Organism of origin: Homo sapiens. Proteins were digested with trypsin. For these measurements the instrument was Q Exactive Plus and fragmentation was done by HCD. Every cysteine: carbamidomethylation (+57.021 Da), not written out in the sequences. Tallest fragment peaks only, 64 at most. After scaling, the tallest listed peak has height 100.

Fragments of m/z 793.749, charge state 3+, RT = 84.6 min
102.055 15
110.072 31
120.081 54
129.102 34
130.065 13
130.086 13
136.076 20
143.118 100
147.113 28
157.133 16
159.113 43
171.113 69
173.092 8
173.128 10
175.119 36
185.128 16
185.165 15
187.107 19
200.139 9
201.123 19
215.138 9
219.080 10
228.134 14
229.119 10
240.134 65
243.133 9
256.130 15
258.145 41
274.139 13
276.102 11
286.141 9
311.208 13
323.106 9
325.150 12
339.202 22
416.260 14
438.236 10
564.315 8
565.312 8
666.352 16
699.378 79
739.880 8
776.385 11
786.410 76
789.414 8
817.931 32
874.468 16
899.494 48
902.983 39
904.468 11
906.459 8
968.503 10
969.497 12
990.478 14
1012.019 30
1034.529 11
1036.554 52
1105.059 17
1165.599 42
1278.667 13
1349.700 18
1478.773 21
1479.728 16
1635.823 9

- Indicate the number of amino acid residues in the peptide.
  Its length is 23 residues.

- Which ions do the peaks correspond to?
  {"y(1) +R": 175.119, "y(3) +QL": 416.260, "y(6) +PGE": 699.378, "y(7) +S": 786.410, "y(8) +L": 899.494, "y(9) +H": 1036.554, "y(10) +E": 1165.599, "y(11) +L": 1278.667, "y(12) +A": 1349.700, "y(13) +E": 1478.773, "y(13) 2+": 739.880, "y(14) 2+ +V": 789.414, "y(15) 2+ +G": 817.931, "y(16) 2+ +L": 874.468, "y(17) 2+ +G": 902.983, "y(18) 2+ +M": 968.503, "y(19) 2+ +S": 1012.019, "y(21) 2+ +SV": 1105.059, "b(2) +AV": 171.113, "b(3) +S": 258.145, "y(12)-H2O 2+": 666.352, "b(3)-H2O": 240.134, "b(4)-H2O": 339.202, "a(2)": 143.118, "internal AL-CO": 157.133, "internal VS-CO": 159.113, "internal LS-CO": 173.128, "internal AL": 185.128, "internal VS": 187.107, "internal LS": 201.123, "internal LE-CO": 215.138, "internal SM": 219.080, "internal GLG": 228.134, "internal VE": 229.119, "internal LE": 243.133, "internal SVS-H2O": 256.130, "internal SVS": 274.139, "internal SMG": 276.102, "internal GVE": 286.141, "immonium E": 102.055, "immonium H": 110.072}

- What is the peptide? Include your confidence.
  AVSVSMGLGVEALEHLSPGEQLR, confident

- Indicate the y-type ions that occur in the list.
  y1, y3, y6, y7, y8, y9, y10, y11, y12, y13, y14, y15, y16, y17, y18, y19 and y21.

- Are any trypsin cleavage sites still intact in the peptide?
  It has none.

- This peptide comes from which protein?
  Androgen receptor (AR, P10275), residues 242 to 264.